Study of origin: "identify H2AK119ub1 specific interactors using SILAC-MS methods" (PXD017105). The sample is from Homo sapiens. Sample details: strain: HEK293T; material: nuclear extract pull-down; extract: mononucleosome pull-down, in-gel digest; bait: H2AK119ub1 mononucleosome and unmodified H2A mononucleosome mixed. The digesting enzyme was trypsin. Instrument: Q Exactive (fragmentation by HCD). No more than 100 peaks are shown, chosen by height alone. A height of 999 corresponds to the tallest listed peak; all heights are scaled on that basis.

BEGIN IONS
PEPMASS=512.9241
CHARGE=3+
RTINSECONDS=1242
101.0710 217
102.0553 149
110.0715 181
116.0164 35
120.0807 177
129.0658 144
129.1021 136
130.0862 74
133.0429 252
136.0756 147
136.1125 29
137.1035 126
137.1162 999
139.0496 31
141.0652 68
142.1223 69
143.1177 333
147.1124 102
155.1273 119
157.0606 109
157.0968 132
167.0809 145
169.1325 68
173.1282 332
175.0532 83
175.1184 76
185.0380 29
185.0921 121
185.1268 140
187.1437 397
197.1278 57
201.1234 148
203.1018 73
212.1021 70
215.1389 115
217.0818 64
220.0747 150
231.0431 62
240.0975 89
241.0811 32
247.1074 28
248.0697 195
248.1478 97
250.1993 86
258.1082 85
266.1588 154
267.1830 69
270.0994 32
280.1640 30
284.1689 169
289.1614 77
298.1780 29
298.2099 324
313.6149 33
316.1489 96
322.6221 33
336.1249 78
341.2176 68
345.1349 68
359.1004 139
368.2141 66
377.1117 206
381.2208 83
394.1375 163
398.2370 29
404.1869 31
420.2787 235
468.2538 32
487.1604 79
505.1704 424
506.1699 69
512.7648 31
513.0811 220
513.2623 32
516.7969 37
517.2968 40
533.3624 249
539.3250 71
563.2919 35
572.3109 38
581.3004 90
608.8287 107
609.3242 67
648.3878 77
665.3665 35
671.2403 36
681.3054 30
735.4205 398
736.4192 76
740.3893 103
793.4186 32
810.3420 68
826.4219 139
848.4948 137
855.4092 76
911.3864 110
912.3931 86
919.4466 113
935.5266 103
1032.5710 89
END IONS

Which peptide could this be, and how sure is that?
* C[Carbamidomethyl]SEQPSISDIK[Label:13C(6)15N(2)]EK[Label:13C(6)15N(2)] - 0.99

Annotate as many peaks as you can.
155.1273 y1, 284.1689 y2, 420.2787 y3, 533.3624 y4, 267.1830 y4²⁺, 648.3878 y5, 735.4205 y6, 368.2141 y6²⁺, 935.5266 y8, 516.7969 y9²⁺, 248.0697 b2, 377.1117 b3, 505.1704 b4, 137.1162 y1-H2O, 266.1588 y2-H2O, 572.3109 y10-NH3²⁺, 359.1004 b3-H2O, 487.1604 b4-H2O, 671.2403 b6-H2O, 133.0429 a1, 220.0747 a2, 280.1640 int. PSI-H2O, 298.1780 int. PSI, 316.1489 int. ISD, 101.0710 imm Q, 102.0553 imm E, 506.1699 b4 M+1, 517.2968 y9²⁺ M+1, 736.4192 y6 M+1